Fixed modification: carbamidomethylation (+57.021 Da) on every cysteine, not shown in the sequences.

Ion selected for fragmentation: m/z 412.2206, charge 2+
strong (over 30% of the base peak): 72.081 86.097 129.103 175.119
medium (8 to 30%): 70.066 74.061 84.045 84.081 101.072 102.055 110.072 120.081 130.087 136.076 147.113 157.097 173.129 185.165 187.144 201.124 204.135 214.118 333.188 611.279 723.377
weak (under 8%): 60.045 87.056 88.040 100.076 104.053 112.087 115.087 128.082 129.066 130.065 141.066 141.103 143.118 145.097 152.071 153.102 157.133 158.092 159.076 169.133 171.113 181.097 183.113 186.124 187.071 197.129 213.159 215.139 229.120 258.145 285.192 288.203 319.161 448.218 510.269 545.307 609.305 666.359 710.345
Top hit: LVYDSAR, very strong, 98%
PTMs: none
Molecular formula: C36H58N10O12
Mass error: +3.7 ppm
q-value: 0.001
Measured neutral mass: 822.427 Da
Residues whose order the peaks leave open: S5-A6
Identified fragments:
mz,ion
60.045,imm S
72.081,imm V
86.097,imm L/I
88.040,imm D
112.087,imm R-NH3
136.076,imm Y
158.092,y1-NH3
175.119,y1
185.165,a2
213.159,b2
333.188,y3
448.218,y4
611.279,y5
710.345,y6

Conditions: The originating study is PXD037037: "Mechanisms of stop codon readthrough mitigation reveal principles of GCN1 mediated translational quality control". Species listed for the study: Caenorhabditis elegans and Homo sapiens. Protease: trypsin. The fragmentation method was HCD, and the measurements were made on Q Exactive HF.